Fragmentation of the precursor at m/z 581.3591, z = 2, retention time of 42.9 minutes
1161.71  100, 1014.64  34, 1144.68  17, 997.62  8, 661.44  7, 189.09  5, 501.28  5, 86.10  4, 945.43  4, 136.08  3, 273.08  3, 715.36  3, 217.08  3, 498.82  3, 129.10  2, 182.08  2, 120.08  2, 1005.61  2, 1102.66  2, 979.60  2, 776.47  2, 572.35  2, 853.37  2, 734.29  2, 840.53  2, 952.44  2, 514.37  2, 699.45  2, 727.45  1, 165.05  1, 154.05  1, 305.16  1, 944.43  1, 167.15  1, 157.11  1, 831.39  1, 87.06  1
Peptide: RTKDILIRF
P(correct): 0.90
Monoisotopic mass: 1160.7030 Da
Mass error: +0.6 ppm
Share of listed intensity explained: 57%
Protein's organism: Homo sapiens
Observed mass: 1160.704 Da
Order taken from the database: T2-K3
Peak annotations:
86.10  imm L/I
120.08  imm F
305.16  y2-NH3
498.82  b8++
501.28  b4
572.35  precursor-H2O++
661.44  y5
699.45  a6
727.45  b6
776.47  y6
840.53  b7
979.60  b8-NH3
1005.61  y8
1161.71  precursor

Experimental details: Species: Homo sapiens. The sample: material: ovarian tumor tissue; clinical group: high-grade serous ovarian carcinoma; extract: MHC class I immunoprecipitated peptides (W6/32). Proteolytic digestion was not part of the sample preparation. These spectra were measured on Q Exactive HF.